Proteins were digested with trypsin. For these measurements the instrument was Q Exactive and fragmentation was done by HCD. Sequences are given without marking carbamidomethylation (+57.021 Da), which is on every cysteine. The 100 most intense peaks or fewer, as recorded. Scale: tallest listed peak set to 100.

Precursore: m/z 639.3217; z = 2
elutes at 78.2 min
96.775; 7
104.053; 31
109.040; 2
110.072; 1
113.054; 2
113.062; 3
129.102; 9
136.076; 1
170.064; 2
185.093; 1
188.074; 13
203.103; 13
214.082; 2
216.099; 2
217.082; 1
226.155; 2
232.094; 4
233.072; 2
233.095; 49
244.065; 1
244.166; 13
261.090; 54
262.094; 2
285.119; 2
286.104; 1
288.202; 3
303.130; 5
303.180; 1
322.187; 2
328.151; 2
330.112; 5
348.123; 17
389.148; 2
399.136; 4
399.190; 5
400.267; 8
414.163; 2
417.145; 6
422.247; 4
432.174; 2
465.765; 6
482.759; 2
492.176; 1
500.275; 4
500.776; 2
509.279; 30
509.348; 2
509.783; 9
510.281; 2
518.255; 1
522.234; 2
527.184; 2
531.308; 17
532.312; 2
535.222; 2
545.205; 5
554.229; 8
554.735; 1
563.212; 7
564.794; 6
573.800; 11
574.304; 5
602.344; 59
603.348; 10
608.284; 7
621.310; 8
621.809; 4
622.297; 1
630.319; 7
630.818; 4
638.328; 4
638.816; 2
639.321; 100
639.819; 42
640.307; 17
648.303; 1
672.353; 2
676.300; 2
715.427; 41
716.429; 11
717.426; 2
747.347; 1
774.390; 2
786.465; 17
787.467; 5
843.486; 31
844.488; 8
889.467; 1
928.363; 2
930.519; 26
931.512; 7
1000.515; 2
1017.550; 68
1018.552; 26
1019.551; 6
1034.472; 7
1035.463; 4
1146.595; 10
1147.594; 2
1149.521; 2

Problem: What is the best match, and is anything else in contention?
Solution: MESSGAIAMRPK (0.99)

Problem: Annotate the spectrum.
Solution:
244.17,y2
400.27,y3
531.31,y4
602.34,y5
715.43,y6
786.47,y7
843.49,y8
422.25,y8^2
930.52,y9
465.77,y9^2
1017.55,y10
509.28,y10^2
1146.60,y11
573.80,y11^2
261.09,b2
348.12,b3
492.18,b5
563.21,b6
676.30,b7
1034.47,b10
129.10,y1-H2O
226.16,y2-H2O
1000.52,y10-NH3
500.28,y10-H2O^2
564.79,y11-H2O^2
330.11,b3-H2O
417.15,b4-H2O
545.21,b6-H2O
233.10,a2
648.30,a7
630.32,p-H2O^2
639.32,p^2
214.08,internal-SSG-H2O
216.10,internal-SGA
217.08,internal-ES
232.09,internal-SSG
303.13,internal-SSGA
104.05,imm(M)
262.09,b2+i
500.78,y10-H2O^2+i
509.78,y10^2+i
510.28,y10^2+2i
532.31,y4+i
574.30,y11^2+i
603.35,y5+i
630.82,p-H2O^2+i
639.82,p^2+i
716.43,y6+i
717.43,y6+2i
787.47,y7+i
844.49,y8+i
1018.55,y10+i
1019.55,y10+2i
1147.59,y11+i

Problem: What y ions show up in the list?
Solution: y2, y3, y4, y5, y6, y7, y8, y9, y10 and y11.

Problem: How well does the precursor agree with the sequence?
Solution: Theory gives m/z 639.3207; the error is then +1.6 ppm.

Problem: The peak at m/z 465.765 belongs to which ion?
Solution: The signal at m/z 465.765 corresponds to y9^2, namely the last 9 residues (SGAIAMRPK), charge 2+.

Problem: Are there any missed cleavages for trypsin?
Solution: Missed cleavages: none.